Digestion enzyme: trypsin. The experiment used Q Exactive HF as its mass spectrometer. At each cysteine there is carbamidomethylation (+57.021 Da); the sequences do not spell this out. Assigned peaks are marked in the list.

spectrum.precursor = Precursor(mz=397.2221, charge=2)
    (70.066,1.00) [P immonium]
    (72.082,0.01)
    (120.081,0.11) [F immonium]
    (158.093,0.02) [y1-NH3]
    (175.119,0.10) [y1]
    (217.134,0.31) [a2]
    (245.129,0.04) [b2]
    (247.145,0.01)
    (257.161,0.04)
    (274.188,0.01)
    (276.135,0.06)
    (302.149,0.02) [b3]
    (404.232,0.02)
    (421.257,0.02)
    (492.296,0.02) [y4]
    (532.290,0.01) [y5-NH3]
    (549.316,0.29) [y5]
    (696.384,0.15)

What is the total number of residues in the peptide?
Length: 7 residues.

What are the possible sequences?
FPGFLGR
Confidence: 85%
Could also be: PFGFLGR, 5%
These differ by one swap of neighbours.